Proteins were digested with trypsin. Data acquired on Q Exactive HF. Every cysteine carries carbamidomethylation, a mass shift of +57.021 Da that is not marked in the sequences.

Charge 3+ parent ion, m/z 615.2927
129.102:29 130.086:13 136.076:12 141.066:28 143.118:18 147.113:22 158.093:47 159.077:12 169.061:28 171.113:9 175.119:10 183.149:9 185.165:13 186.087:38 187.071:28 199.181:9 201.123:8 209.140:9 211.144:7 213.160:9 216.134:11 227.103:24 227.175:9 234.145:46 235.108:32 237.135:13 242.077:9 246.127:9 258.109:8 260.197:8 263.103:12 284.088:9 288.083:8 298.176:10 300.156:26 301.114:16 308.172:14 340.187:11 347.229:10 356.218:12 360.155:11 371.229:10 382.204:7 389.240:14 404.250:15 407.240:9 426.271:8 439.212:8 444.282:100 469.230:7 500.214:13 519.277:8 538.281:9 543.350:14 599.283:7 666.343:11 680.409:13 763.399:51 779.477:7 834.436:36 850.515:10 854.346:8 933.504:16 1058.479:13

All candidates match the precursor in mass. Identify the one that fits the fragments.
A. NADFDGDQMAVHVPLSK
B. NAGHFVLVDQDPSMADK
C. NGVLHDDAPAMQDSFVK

The answer is A, NADFDGDQMAVHVPLSK. Totals of matched b and y ions: 10 for A, 2 for B and 1 for C.

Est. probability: 99%
Marked peaks:
* 129.102 = y1-H2O
* 130.086 = y1-NH3
* 147.113 = y1
* 158.093 = a2
* 169.061 = b2-NH3
* 186.087 = b2
* 216.134 = y2-H2O
* 234.145 = y2
* 284.088 = b3-NH3
* 288.083 = internal DGD
* 298.176 = internal PLS
* 301.114 = b3
* 308.172 = internal AVH
* 347.229 = y3
* 407.240 = internal AVHV
* 426.271 = y4-H2O
* 439.212 = internal MAVH
* 444.282 = y4
* 543.350 = y5
* 680.409 = y6
* 779.477 = y7
* 850.515 = y8